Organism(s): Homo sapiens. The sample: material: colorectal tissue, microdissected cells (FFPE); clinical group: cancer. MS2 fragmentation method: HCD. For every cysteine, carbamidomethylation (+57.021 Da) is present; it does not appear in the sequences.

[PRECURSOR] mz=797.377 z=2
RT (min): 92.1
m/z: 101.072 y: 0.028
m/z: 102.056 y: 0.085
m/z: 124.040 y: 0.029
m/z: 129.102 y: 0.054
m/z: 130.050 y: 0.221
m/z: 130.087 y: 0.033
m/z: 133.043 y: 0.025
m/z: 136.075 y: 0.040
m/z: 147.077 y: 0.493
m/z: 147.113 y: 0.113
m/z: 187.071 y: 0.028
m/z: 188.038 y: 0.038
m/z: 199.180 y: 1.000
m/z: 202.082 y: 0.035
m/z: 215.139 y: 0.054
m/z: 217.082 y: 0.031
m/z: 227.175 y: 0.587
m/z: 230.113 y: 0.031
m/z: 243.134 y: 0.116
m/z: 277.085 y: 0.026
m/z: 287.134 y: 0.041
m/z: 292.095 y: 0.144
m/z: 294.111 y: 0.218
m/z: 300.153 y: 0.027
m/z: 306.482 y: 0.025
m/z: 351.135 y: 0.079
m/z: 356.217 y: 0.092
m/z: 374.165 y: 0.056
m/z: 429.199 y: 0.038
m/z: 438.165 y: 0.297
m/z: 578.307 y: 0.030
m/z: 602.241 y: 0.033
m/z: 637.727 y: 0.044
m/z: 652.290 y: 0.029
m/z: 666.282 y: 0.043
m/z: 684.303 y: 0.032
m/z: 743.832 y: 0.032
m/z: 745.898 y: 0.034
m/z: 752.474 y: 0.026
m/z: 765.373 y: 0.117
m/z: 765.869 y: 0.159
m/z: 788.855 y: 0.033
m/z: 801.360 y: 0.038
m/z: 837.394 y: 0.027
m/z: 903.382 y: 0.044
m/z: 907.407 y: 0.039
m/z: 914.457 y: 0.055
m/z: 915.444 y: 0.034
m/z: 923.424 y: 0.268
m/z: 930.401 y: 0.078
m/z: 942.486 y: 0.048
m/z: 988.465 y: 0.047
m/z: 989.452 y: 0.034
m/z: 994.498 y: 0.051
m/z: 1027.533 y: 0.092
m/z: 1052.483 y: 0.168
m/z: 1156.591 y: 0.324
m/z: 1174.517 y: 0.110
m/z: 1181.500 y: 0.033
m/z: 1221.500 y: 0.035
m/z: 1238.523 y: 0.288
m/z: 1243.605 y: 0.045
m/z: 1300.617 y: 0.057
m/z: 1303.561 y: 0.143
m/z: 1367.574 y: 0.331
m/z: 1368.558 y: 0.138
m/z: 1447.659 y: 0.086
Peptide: LLEGEESRLESGM[Oxidation]Q (99%)
Modifications: oxidation on M13
Formula: C64H108N18O27S
Matched intensity: 81%
Residues the ladder does not order: S7-R8
Explained peaks: y1 +Q at 147.077, y2 +M[Oxidation] at 294.111, y3 +G at 351.135, y4 +S at 438.165, y8 at 923.424, y9 +E at 1052.483, y10 +E at 1181.500, y11 +G at 1238.523, y12 +E at 1367.574, y12^2 at 684.303, b2 +LL at 227.175, b3 +E at 356.217, b8 at 914.457, b9 +L at 1027.533, b10 +E at 1156.591, b11 +S at 1243.605, b12 +G at 1300.617, b13 +M[Oxidation] at 1447.659, y1-17 at 130.050, y2-64 at 230.113, y2-17 at 277.085, y3-64 at 287.134, y4-64 at 374.165, y9-64 at 988.465, y11-17 at 1221.500, y12-64^2 at 652.290, a2 at 199.180, precursor-64^2 at 765.373, precursor-17^2 at 788.855, EG internal at 187.071, LE-28 internal at 215.139, ES internal at 217.082, LE internal at 243.134, SGM[Oxidation] internal at 292.095, LEG internal at 300.153, LEGE internal at 429.199, Q immonium at 101.072, E immonium at 102.056, precursor-64^2 iso1 at 765.869